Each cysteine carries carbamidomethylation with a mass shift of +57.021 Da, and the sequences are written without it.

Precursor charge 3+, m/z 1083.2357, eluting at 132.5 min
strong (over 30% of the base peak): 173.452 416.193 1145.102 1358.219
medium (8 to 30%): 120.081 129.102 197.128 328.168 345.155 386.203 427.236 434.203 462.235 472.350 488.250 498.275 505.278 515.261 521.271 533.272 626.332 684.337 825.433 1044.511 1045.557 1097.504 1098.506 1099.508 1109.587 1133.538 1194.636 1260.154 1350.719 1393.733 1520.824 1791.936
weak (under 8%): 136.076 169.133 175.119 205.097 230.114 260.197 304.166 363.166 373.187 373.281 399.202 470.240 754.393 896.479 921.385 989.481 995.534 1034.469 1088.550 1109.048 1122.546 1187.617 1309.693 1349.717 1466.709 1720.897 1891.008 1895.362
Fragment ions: y2 260.197 | y3 373.281 | y4 472.350 | y11 1350.719 | y13 1520.824 | y14++ 825.433 | y15 1720.897 | y16 1791.936 | y16++ 896.479 | y17 1891.008 | y20++ 1045.557 | y22++ 1109.587 | y23++ 1145.102 | y24++ 1194.636 | y25++ 1260.154 | y26++ 1309.693 | y27++ 1358.219 | y28++ 1393.733 | b2 205.097 | b3 304.166 | b5 462.235 | b6 533.272 | y1-H2O 129.102 | y27-NH3++ 1349.717 | b4-H2O 373.187 | b6-H2O 515.261 | a6 505.278 | int(PV-CO) 169.133 | int(PV) 197.128 | int(SAA) 230.114 | int(PVM) 328.168 | int(PVMV) 427.236 | int(PVMVA) 498.275 | F immonium 120.081
First choice: FGVSAAPVMVAGAGAAVAAEAVEEKTEFDVILK
Certainty: secure, 99%
Mods: none
Theoretical neutral mass: 3246.6846 Da
Precursor mass error: +0.2 ppm
Matched intensity: 57%
Bonds covered: 19 of 32
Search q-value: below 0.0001
Protein's organism: Sulfurospirillum multivorans
Measured neutral mass: 3246.685 Da
Order not shown by the fragments: F1-G2, S4-A5, G12-A13, G14-A16, A21-V22, E23-D29, L32-K33

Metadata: Organisms in this study: Sulfurospirillum multivorans and Sulfurospirillum cavolei NBRC 109482. Sample details: material: cells; extract: crude extract, short SDS gel cleanup. The peptides result from digestion with trypsin. Fragment spectra were generated by HCD and measured on Orbitrap Fusion.